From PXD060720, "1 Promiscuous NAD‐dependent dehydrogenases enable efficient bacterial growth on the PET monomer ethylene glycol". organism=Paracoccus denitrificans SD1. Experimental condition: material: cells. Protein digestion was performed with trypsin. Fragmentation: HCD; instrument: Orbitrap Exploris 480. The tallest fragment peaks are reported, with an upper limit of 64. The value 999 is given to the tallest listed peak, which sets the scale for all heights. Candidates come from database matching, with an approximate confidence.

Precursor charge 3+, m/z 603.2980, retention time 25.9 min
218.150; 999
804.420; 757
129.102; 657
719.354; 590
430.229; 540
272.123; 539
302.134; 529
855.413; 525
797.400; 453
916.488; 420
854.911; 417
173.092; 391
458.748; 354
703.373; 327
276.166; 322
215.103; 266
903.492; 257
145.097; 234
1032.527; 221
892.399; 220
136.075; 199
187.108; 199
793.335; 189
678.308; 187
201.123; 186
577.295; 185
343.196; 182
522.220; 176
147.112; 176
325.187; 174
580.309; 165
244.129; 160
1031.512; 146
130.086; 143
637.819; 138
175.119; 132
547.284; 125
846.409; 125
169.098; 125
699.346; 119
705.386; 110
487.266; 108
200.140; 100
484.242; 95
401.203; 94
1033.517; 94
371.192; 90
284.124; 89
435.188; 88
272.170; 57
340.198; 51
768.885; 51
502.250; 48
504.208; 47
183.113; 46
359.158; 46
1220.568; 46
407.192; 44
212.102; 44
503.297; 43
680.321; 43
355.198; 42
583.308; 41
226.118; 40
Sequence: VDGVYDKDPNKFPDAK
Chance of being right: 0.99
Mods: none
Calculated mass: 1806.8788 Da
Matched intensity: 65%
Bonds covered: 13 of 15
Residues the ladder does not order: P9-N10, P13-D14
Explained peaks: 218.150 is y(2); 129.102 is y(1)-H2O; 719.354 is y(12) 2+; 430.229 is y(4); 272.123 is b(3); 855.413 is y(15) 2+ isotope; 797.400 is y(14) 2+; 916.488 is y(8); 854.911 is y(15) 2+; 458.748 is y(8) 2+; 215.103 is b(2); 892.399 is b(8); 136.075 is imm(Y); 187.108 is a(2); 201.123 is y(2)-NH3; 577.295 is y(5); 343.196 is a(4); 522.220 is int(YDKD); 147.112 is y(1); 580.309 is y(10) 2+; 244.129 is a(3); 1031.512 is y(9); 130.086 is y(1)-NH3; 637.819 is y(11) 2+; 699.346 is int(PNKFPD); 705.386 is y(6); 487.266 is int(PNKF); 200.140 is y(2)-H2O; 371.192 is b(4); 284.124 is int(PDA); 435.188 is int(DGVY); 340.198 is int(PNK); 768.885 is y(13) 2+; 359.158 is int(DKD); 407.192 is int(YDK); 212.102 is int(PN)